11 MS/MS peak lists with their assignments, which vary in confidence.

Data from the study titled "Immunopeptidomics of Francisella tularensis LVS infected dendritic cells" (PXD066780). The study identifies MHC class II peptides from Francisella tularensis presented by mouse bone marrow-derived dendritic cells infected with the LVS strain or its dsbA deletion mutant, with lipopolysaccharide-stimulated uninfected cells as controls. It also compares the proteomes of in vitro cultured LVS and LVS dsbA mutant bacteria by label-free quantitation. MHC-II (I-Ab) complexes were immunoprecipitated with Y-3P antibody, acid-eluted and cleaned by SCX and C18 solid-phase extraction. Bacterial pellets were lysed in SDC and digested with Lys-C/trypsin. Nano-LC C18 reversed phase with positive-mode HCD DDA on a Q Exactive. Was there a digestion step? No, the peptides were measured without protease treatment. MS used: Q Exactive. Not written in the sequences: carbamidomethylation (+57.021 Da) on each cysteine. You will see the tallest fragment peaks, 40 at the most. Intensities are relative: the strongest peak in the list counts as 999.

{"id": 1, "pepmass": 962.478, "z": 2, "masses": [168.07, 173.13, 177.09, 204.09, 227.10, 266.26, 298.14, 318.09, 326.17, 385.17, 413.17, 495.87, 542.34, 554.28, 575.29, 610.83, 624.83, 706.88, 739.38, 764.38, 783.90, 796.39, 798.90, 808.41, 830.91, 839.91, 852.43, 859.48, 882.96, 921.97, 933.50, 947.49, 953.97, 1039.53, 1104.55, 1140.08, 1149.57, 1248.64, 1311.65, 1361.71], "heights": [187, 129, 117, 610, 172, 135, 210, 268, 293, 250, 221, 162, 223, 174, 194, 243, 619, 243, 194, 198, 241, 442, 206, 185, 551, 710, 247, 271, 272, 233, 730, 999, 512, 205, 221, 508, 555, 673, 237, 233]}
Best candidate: no peptide assigned

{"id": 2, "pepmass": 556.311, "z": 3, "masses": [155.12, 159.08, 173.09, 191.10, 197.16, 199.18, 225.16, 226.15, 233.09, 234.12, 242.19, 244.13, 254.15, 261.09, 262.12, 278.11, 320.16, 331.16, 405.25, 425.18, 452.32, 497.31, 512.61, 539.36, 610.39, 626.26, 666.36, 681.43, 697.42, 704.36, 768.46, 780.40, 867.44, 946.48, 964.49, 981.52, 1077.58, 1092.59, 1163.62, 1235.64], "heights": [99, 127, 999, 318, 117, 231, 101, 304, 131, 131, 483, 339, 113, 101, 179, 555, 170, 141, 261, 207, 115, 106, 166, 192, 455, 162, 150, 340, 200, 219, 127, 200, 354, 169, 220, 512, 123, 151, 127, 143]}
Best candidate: unknown

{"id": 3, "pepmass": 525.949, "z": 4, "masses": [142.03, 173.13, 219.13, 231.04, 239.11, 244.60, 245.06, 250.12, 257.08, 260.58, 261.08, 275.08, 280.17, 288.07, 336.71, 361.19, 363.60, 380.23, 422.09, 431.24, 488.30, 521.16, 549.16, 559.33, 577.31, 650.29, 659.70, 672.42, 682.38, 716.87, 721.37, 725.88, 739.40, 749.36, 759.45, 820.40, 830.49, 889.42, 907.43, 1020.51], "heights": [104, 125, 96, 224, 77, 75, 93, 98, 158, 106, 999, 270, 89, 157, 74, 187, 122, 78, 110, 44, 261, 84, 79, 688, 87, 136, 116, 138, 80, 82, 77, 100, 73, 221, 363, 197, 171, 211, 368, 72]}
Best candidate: no reliable match

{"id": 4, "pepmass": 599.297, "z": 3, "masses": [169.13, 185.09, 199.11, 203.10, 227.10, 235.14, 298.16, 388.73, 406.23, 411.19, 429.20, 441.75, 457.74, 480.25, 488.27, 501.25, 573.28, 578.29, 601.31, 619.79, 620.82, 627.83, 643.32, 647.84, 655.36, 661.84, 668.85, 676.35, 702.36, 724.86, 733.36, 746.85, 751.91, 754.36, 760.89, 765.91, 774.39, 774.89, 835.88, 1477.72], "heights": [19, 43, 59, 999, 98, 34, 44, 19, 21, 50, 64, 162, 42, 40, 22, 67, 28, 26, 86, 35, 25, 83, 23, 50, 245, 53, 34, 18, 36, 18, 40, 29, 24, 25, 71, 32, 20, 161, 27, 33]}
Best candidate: no peptide assigned

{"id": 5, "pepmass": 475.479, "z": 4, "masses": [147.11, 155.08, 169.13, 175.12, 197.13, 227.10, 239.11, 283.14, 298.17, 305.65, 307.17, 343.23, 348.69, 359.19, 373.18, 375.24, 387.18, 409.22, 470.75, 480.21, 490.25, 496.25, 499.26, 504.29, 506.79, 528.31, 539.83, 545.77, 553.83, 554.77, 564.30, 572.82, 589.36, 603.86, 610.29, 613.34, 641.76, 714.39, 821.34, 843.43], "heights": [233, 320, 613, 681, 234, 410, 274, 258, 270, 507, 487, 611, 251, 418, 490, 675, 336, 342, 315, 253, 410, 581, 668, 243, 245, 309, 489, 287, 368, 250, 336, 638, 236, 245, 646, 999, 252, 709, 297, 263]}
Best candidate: unassigned

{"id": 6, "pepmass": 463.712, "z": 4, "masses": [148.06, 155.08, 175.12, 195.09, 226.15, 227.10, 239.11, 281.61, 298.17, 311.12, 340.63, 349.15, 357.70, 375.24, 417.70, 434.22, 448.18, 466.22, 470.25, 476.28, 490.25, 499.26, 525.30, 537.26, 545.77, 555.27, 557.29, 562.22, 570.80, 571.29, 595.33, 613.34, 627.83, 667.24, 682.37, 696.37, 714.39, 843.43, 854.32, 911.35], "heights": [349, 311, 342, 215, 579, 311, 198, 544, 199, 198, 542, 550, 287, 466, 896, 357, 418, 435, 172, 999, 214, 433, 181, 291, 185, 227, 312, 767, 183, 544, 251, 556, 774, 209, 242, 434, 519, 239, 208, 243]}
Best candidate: not identified

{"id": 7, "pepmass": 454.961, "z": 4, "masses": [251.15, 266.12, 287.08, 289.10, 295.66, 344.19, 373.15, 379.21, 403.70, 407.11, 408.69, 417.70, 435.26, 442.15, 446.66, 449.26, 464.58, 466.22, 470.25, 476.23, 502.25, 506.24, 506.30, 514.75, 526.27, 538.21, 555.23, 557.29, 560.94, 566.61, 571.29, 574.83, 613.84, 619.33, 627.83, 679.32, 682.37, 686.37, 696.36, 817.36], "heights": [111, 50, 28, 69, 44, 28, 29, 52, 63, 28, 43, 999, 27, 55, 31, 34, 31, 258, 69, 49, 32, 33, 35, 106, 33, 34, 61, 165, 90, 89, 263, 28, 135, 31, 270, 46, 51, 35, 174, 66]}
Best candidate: unidentified

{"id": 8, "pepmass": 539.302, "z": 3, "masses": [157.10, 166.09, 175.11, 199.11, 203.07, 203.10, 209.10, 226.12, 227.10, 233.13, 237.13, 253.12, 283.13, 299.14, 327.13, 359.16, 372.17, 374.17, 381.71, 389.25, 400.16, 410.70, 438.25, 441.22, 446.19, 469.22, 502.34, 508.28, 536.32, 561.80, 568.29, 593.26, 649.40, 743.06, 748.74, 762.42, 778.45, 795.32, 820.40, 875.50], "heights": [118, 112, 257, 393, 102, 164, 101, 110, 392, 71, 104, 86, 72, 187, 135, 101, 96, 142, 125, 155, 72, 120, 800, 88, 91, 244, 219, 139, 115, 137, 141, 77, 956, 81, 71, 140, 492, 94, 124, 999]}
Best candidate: none found

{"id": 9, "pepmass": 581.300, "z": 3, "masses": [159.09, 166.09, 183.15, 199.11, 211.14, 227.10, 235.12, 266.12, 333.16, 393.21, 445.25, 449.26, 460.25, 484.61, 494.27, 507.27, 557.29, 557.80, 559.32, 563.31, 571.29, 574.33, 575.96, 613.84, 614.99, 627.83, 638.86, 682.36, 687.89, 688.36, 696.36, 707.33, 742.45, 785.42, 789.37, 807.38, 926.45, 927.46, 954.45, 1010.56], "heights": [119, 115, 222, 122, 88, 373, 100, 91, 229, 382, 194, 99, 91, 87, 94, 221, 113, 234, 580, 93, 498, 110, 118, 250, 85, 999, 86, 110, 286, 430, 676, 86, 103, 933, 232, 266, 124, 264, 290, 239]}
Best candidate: no peptide assigned

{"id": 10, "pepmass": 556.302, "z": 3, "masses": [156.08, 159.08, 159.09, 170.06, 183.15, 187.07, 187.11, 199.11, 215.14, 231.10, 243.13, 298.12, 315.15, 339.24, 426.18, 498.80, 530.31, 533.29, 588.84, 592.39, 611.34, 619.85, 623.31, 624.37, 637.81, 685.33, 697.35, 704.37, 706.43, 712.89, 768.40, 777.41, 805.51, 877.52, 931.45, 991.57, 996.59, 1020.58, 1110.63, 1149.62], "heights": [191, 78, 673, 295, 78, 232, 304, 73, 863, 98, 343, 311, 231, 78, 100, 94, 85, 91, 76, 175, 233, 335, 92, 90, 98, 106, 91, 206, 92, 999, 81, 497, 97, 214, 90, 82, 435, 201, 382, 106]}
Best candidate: no reliable match

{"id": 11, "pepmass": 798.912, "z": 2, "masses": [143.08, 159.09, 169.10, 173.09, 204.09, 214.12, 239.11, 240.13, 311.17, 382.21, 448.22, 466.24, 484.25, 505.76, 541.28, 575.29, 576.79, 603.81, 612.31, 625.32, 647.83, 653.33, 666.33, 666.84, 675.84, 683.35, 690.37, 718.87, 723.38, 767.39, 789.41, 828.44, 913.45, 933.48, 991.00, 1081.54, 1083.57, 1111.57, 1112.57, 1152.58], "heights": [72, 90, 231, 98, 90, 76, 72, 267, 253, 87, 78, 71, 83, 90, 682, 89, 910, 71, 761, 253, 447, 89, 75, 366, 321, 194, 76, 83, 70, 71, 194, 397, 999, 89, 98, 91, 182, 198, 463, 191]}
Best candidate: no reliable match